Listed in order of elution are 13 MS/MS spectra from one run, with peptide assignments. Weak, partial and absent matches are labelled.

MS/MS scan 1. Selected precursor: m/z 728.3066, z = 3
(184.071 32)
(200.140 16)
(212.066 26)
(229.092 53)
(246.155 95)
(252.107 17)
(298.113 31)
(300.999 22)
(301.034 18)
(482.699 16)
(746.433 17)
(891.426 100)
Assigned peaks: 246.155 (y2 +AR), 891.426 (y9), 229.092 (b2 +NN), 212.066 (b2-NH3), 298.113 (b3-H2O), 252.107 (internal HN)
ID: NNSVSC(+57.02)AFC(+57.02)HNPGTGFADAR via the M+1 peak
Probability correct: 55%

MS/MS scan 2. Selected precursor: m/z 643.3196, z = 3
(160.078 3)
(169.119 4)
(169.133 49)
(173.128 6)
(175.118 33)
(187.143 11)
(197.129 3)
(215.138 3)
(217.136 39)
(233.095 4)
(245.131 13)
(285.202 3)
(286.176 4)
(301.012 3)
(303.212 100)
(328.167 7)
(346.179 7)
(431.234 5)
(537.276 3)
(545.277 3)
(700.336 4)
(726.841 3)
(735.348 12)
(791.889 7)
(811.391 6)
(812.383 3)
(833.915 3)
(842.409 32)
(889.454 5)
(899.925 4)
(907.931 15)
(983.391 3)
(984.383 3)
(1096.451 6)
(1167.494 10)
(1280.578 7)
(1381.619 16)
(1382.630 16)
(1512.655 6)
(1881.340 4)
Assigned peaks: 175.118 (y1 +R), 303.212 (y2 +K), 811.391 (y6), 735.348 (y12^2+), 791.889 (y13^2+ +I), 842.409 (y14^2+ +T), 907.931 (y15^2+ +M), 245.131 (b2 +IM), 346.179 (b3 +T), 285.202 (y2-H2O), 1381.619 (y11-NH3), 726.841 (y12-NH3^2+), 328.167 (b3-H2O), 217.136 (a2), 187.143 (internal TI-CO), 197.129 (internal TI-H2O), 215.138 (internal TI), 233.095 (internal MT), 286.176 (internal TIA), 1382.630 (y11-NH3 iso1)
ID: IMTIAISHVEYETDKR with a sodium ion in place of a proton (+21.982 Da) (unlocalised)
Probability correct: 40%

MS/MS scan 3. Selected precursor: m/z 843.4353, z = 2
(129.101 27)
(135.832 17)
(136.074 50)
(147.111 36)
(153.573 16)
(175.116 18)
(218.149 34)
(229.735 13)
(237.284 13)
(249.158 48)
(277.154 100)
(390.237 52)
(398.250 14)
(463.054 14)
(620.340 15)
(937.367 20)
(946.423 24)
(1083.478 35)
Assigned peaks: 147.111 (y1 +K), 218.149 (y2 +A), 946.423 (y8), 1083.478 (y9 +H), 277.154 (b2 +YL), 390.237 (b3 +L), 129.101 (y1-H2O), 249.158 (a2), 136.074 (imm. Y)
ID: YLLLVHHDEEAFAK via the M+1 peak
Probability correct: 90%
Chemical formula: C79H117N19O22
Source protein: YCII-related domain-containing protein (NITMOv2_0452, A0A0K2G7F5)

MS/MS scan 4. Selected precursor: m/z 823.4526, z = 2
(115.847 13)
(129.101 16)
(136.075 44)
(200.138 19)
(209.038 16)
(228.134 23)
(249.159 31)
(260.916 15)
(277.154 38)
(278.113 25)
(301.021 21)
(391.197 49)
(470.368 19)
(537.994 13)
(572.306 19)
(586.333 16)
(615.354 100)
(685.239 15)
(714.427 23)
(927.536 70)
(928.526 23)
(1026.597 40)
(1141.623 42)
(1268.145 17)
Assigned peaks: 615.354 (y5), 714.427 (y6 +V), 927.536 (y8 +NV), 1026.597 (y9 +V), 1141.623 (y10 +D), 277.154 (b2 +IY), 391.197 (b3 +N), 129.101 (y1-H2O), 249.159 (a2), 200.138 (internal NL-CO), 228.134 (internal NL), 278.113 (internal YN), 136.075 (imm. Y)
ID: IYNLDVNVVPTNRK via the M+1 peak
Probability correct: 99%
Chemical formula: C73H121N21O22
Source protein: Protein translocase subunit SecA (secA, A0A0K2G7Q5)

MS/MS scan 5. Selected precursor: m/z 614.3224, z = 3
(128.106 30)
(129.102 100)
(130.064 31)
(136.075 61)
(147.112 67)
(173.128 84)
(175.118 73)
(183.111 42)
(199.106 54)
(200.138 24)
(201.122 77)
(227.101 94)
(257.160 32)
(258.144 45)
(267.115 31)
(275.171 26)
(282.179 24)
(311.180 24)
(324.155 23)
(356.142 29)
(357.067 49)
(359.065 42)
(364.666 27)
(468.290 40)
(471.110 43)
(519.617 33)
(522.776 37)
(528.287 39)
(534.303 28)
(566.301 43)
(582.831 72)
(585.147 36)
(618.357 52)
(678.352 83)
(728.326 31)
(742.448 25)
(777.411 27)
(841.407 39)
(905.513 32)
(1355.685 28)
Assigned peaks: 147.112 (y1 +K), 468.290 (y4 +HAL), 1355.685 (y12), 678.352 (y12^2+), 201.122 (b2 +VT), 129.102 (y1-H2O), 183.111 (b2-H2O), 282.179 (b3-H2O), 173.128 (a2), 258.144 (internal TVG), 356.142 (internal PEE)
ID: VTVGQPEENSAFLHALK via the M+1 peak
Probability correct: 90%
Chemical formula: C82H130N22O26
Source protein: Histidinol-phosphate aminotransferase (hisC, A0A0K2G736)

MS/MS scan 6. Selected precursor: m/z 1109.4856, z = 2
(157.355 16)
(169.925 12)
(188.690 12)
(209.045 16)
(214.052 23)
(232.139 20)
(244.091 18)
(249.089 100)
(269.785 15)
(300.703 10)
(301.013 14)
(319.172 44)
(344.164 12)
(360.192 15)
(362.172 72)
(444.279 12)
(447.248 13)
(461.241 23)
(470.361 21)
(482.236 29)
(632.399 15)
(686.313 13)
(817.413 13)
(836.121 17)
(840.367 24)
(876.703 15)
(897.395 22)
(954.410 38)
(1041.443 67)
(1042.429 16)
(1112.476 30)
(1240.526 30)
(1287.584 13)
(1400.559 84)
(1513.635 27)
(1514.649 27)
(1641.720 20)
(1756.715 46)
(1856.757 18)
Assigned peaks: 232.139 (y2 +GR), 319.172 (y3 +S), 482.236 (y4 +Y), 840.367 (y7 +PC(+57.02)T), 897.395 (y8 +G), 954.410 (y9 +G), 1041.443 (y10 +S), 1112.476 (y11 +A), 1240.526 (y12 +Q), 1400.559 (y13 +C(+57.02)), 1513.635 (y14 +I), 1641.720 (y15 +Q), 1756.715 (y16 +D), 249.089 (b2 +TM(+15.99)), 362.172 (b3 +L), 461.241 (b4 +V), 817.413 (b7 +DQI), 344.164 (b3-H2O), 686.313 (b6-H2O), 244.091 (internal DQ), 360.192 (internal M(+15.99)LV), 1514.649 (y14 iso1)
ID: TM(+15.99)LVDQIC(+57.02)QASGGPC(+57.02)TYSGR via the M+1 peak
Probability correct: 99%
Chemical formula: C89H145N27O33S3
Source protein: Hemoglobin-like protein HbN (Modular protein) (Modular protein) (NITMOv2_4131, A0A0K2GHS1)

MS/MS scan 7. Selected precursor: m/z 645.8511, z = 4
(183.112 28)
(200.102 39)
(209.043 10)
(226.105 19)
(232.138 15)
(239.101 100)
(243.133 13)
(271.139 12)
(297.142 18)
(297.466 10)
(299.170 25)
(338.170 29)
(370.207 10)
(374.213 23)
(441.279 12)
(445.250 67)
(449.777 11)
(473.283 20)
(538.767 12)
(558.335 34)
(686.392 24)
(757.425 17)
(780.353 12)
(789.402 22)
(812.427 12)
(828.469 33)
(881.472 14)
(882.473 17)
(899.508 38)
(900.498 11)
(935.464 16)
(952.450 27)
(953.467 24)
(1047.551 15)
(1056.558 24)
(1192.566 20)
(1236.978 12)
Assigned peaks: 374.213 (y3 +AQR), 445.250 (y4 +A), 558.335 (y5 +L), 686.392 (y6 +Q), 757.425 (y7 +A), 828.469 (y8 +A), 899.508 (y9 +A), 299.170 (b3 +VAQ), 370.207 (b4 +A), 882.473 (y9-NH3), 812.427 (y15-NH3^2+), 1047.551 (y19-NH3^2+), 271.139 (internal AQA)
ID: VAQAVLELDREKDNVAAAQLAAQR via the M+1 peak
Probability correct: 90%
Chemical formula: C109H187N35O37
Source protein: histidine kinase (NITMOv2_2503, A0A0K2GD94)

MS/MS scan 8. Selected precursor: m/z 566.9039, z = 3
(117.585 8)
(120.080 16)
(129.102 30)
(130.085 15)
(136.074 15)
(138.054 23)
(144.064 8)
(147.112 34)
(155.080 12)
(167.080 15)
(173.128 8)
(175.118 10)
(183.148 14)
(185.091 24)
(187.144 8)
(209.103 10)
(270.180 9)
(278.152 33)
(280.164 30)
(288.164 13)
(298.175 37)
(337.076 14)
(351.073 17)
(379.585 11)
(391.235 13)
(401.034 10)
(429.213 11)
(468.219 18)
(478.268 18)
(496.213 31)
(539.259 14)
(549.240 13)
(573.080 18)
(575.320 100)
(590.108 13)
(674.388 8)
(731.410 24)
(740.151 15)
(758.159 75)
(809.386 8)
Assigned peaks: 147.112 (y1 +K), 278.152 (y2 +M), 391.235 (y3 +I), 478.268 (y4 +S), 575.320 (y5 +P), 288.164 (y5^2+), 674.388 (y6 +V), 731.410 (y7 +G), 401.034 (b3 +AM(+15.99)E(+52.91)), 573.080 (b5 +GD), 758.159 (b7 +QG), 129.102 (y1-H2O), 130.085 (y1-NH3), 155.080 (b2-CH4SO), 740.151 (b7-H2O), 167.080 (internal PS-H2O), 185.091 (internal PS), 270.180 (internal LGV), 280.164 (internal PSI-H2O), 298.175 (internal PSI), 429.213 (internal PSIM)
ID: AM(+15.99)EGDQGPLGVPSIMK and an iron(III) ion in place of three protons (+52.911 Da), position not fixed by the fragments
Probability correct: 90%
Source protein: Elongation factor Tu (tufB, A0A0K2G9S8)

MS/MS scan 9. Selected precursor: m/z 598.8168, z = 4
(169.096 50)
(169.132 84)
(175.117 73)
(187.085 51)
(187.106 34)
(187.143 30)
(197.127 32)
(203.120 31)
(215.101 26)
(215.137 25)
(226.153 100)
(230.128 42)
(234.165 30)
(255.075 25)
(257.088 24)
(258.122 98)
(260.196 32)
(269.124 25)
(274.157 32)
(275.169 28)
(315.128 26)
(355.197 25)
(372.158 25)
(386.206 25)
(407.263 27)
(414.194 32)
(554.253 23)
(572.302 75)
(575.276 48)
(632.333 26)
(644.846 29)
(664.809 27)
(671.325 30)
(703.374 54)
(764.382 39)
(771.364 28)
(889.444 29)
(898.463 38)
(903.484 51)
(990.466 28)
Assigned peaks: 175.117 (y1 +R), 632.333 (y5), 703.374 (y6 +A), 903.484 (y8 +SL), 644.846 (y12^2+), 575.276 (b5), 889.444 (b8 +LSN), 990.466 (b9 +T), 671.325 (b6-NH3)
ID: RTESTLSNTLVSAQSLADDVKR via the M+1 peak
Probability correct: 90%
Chemical formula: C98H171N31O38
Source protein: Putative Cell division protein DivIVA (NITMOv2_0633, A0A0K2G888)

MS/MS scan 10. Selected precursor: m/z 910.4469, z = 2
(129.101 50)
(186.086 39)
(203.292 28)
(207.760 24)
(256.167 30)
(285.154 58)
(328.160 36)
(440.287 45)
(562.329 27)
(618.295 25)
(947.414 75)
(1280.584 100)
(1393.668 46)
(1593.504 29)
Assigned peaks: 947.414 (y7), 1280.584 (y10 +GYI), 1393.668 (y11 +I), 285.154 (b3 +VGQ), 129.101 (a2), 186.086 (internal GQ), 256.167 (internal AAI), 328.160 (internal GQAA)
ID: VGQAAIGYIPTDQEW(+15.99)R
Probability correct: 20%
Also possible: VGQAAIGYIP(+15.99)TDQEWR [15%]

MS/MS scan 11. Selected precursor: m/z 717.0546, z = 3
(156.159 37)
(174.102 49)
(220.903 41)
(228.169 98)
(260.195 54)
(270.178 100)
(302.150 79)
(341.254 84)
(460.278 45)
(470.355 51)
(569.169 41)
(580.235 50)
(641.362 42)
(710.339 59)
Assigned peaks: 260.195 (y2 +IK), 460.278 (y4 +AE), 228.169 (b2 +VK), 341.254 (b3 +I), 302.150 (internal PGF)
ID: VKIPGFYDDVVEPTKAEIK via the M+1 peak
Probability correct: 60%

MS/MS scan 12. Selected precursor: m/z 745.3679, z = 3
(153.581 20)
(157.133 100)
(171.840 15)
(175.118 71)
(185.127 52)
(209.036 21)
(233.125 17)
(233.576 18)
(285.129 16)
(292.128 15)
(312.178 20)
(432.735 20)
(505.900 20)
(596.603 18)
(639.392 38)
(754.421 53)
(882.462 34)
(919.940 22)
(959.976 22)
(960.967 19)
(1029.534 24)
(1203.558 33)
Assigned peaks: 175.118 (y1 +R), 312.178 (y2 +H), 639.392 (y5 +TLL), 754.421 (y6 +D), 882.462 (y7 +Q), 1029.534 (y8 +F), 959.976 (y16^2+), 185.127 (b2 +AI), 1203.558 (b11), 960.967 (b17^2+), 432.735 (y7-H2O^2+), 157.133 (a2)
ID: AIEPDREAYSAFQDTLLHR via the M+2 peak
Probability correct: 90%
Chemical formula: C98H150N28O32
Source protein: nicotinamidase (pncA, A0A0K2GGY0)

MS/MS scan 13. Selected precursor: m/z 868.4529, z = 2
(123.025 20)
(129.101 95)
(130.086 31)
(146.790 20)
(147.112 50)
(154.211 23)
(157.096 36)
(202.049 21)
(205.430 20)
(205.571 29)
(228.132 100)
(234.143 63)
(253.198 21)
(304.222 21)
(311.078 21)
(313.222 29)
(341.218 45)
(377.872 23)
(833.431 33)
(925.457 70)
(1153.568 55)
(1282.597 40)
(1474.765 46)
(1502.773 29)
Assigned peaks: 147.112 (y1 +K), 234.143 (y2 +S), 925.457 (y9), 1153.568 (y11 +LD), 1282.597 (y12 +E), 157.096 (b2 +VG), 228.132 (b3 +A), 341.218 (b4 +L), 1502.773 (b15), 130.086 (y1-NH3), 129.101 (a2), 313.222 (a4), 1474.765 (a15)
ID: VGALLELDGPTTEALSK, carrying a sodium ion in place of a proton (+21.982 Da) at an undetermined site
Probability correct: 90%
Source protein: Cyanate hydratase (cynS, A0A0K2GAS4)

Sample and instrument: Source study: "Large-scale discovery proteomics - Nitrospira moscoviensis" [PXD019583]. The sample is from Nitrospira moscoviensis. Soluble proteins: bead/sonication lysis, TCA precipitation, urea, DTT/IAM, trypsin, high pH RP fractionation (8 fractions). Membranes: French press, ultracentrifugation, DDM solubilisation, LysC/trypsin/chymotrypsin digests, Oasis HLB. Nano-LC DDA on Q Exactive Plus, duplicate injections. Protease for the digest: trypsin.